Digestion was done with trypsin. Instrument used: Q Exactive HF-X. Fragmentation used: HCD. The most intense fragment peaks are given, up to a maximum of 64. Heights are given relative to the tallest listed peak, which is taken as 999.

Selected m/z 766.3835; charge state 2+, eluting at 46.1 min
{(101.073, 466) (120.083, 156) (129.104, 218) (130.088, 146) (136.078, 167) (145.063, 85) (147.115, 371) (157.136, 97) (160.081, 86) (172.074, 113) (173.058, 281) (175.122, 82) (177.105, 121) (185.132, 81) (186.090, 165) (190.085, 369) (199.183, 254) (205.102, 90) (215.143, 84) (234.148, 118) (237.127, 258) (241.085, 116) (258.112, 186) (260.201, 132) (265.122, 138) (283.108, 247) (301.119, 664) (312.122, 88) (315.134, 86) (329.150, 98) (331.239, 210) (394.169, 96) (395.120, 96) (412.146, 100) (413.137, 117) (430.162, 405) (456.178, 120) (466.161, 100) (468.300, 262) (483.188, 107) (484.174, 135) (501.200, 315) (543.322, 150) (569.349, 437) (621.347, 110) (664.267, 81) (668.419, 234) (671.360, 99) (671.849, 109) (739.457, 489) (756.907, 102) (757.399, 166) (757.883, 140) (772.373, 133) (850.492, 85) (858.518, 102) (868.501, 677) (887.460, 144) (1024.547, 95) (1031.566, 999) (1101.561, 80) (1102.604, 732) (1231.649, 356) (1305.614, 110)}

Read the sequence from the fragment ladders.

Precursor record: m/z 766.3835 | charge 2+ | neutral mass 1530.752 Da.

y series, read from the C-terminus, starting from water plus a proton (19.018):
y1 147.115: +128.097 = K
y2 260.201: +113.086 = L/I
y3 331.239: +71.038 = A
y4 468.300: +137.061 = H
y5 569.349: +101.049 = T
y6 668.419: +99.070 = V
y7 739.457: +71.038 = A
y8 868.501: +129.044 = E
y9 1031.566: +163.065 = Y
y10 1102.604: +71.038 = A
y11 1231.649: +129.045 = E
From the last y ion to the intact peptide (MH+): 300.11 = perhaps H + Y, or N + W (order unknown)

The b series is read from the N-terminus and starts from a proton (1.007):
b2 173.058: +172.051 = perhaps D + G (order unknown)
b3 301.119: +128.061 = Q
b4 430.162: +129.043 = E
b5 501.200: +71.038 = A
b6 664.267: +163.067 = Y

The steps fix [172.051 Da]QEAYEAVTHALK, where a mass stands for residues that they leave open. Mass does not tell L from I, so L stands for either.

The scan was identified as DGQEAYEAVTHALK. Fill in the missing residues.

DG accounts for the 172.051 gap (calc. 172.048).
Whole peptide: calculated 1530.731 Da, measured 1530.752.

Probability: 99%
Fragment ions: 101.073 [imm Q]; 129.104 [y1-H2O]; 130.088 [y1-NH3]; 136.078 [imm Y]; 145.063 [a2]; 147.115 [y1]; 157.136 [internal AL-CO]; 173.058 [b2]; 185.132 [internal AL]; 186.090 [internal GQ]; 258.112 [internal QE]; 260.201 [y2]; 283.108 [b3-H2O]; 301.119 [b3]; 315.134 [internal GQE]; 329.150 [internal QEA]; 331.239 [y3]; 413.137 [b4-NH3]; 430.162 [b4]; 468.300 [y4]; 483.188 [b5-H2O]; 484.174 [b5-NH3]; 501.200 [b5]; 569.349 [y5]; 664.267 [b6]; 668.419 [y6]; 671.849 [y12-NH3++]; 739.457 [y7]; 850.492 [y8-H2O]; 868.501 [y8]; 1031.566 [y9]; 1102.604 [y10]; 1231.649 [y11]
Likely also present: IIGM[Oxidation]DVTDQPALDK (2+), giving 543.322 [y5]; 887.460 [y8]; 1101.561 [y10]; 1305.614 [y12]